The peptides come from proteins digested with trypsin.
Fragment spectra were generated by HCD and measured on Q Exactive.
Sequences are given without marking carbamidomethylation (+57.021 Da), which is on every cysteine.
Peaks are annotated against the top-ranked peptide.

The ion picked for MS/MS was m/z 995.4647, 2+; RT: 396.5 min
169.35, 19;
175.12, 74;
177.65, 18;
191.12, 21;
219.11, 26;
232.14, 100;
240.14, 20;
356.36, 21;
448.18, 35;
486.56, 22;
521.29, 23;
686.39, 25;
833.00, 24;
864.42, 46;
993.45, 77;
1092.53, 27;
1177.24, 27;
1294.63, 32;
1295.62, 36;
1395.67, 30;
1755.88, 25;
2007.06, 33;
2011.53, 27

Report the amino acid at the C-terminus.
It is arginine (R).

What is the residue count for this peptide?
19 residues long.

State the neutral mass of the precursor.
1988.915 Da = 2 × (m/z − 1.00728).

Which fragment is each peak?
175.12 y1, 191.12 a2, 219.11 b2, 232.14 y2, 448.18 b5, 864.42 y8, 993.45 y9, 1092.53 y10, 1294.63 y12, 1395.67 y13

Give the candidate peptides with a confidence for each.
FAGGDFTTTVEAFIDAN[Deamidated]GR 0.98